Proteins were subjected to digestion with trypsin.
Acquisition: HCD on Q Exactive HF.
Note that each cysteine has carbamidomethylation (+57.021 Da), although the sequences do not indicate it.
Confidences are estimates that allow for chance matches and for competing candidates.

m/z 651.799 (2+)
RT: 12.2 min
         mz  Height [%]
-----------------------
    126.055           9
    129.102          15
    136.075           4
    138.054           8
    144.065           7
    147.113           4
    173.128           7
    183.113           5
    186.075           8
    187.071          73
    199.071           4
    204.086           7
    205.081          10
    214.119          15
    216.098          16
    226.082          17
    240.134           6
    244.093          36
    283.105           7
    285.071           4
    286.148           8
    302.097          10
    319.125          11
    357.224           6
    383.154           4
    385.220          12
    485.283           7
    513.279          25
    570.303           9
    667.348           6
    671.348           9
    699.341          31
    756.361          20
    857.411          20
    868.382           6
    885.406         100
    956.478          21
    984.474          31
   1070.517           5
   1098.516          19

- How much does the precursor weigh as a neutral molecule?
  1301.583 Da, from (m/z − 1.00728) × 2.

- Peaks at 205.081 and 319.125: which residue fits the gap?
  The difference is 114.044, which corresponds to asparagine (N), residue mass 114.043.

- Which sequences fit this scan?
  REVQGEGEVNEG, probability 99%

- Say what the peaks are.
  y2-H2O 187.071
y2 205.081
VN internal 214.119
NE-CO internal 216.098
NE-H2O internal 226.082
NE internal 244.093
b2 286.148
y3-NH3 302.097
y3 319.125
a3 357.224
b3 385.220
a4 485.283
b4 513.279
b5 570.303
a6 671.348
b6 699.341
b7 756.361
a8 857.411
b8-NH3 868.382
b8 885.406
a9 956.478
b9 984.474
a10 1070.517
b10 1098.516

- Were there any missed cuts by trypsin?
  It contains 1, located after R1.

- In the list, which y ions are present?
  y2 and y3.

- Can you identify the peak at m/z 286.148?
  You are looking at b2 at m/z 286.148, which corresponds to the first 2 residues (RE), charge 1+.